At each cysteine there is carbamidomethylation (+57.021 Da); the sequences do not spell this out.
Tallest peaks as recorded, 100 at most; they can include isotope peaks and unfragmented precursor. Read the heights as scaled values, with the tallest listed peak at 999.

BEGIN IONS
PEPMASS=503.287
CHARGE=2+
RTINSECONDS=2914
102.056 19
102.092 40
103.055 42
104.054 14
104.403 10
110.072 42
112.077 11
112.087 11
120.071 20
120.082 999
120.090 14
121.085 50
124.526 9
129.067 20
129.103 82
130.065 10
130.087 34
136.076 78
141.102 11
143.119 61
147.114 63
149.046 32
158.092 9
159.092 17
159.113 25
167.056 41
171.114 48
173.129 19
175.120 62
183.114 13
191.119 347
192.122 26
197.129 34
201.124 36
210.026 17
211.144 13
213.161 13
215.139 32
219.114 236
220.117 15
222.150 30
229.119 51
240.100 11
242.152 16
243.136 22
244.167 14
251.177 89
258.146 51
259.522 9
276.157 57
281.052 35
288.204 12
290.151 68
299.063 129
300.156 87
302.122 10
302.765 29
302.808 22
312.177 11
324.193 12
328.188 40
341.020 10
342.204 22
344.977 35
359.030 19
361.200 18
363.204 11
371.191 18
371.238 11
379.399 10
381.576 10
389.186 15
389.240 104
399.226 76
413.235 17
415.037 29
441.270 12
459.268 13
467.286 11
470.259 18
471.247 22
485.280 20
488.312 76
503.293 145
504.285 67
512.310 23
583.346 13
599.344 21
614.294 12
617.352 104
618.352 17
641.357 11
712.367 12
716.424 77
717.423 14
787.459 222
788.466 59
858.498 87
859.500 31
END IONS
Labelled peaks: 147.114 [y1 +K] | 276.157 [y2 +E] | 389.240 [y3 +L] | 488.312 [y4 +V] | 617.352 [y5 +E] | 716.424 [y6 +V] | 787.459 [y7 +A] | 858.498 [y8 +A] | 219.114 [b2 +FA] | 290.151 [b3 +A] | 129.103 [y1-18] | 130.087 [y1-17] | 258.146 [y2-18] | 599.344 [y5-18] | 191.119 [a2] | 143.119 [int. AV-28] | 171.114 [int. AV] | 201.124 [int. VE-28] | 213.161 [int. VL] | 215.139 [int. LE-28] | 229.119 [int. VE] | 242.152 [int. AAV] | 243.136 [int. LE] | 300.156 [int. AVE] | 324.193 [int. EVL-18] | 328.188 [int. VEV] | 342.204 [int. EVL] | 399.226 [int. AVEV] | 441.270 [int. VEVL] | 471.247 [int. EVLE] | 102.056 [immonium E] | 120.082 [immonium F] | 121.085 [immonium F iso1] | 192.122 [a2 iso1] | 220.117 [b2 iso1] | 618.352 [y5 iso1] | 717.423 [y6 iso1] | 788.466 [y7 iso1] | 859.500 [y8 iso1]
Assignment: FAAVEVLEK (0.99)
Modifications: none
Formula: C47H76N10O14
Specificity: one end was not made by the enzyme

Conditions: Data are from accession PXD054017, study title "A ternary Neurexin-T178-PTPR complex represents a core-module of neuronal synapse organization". The study covers Mus musculus and Rattus norvegicus. Peptides were produced with trypsin as the protease. Fragmentation by HCD.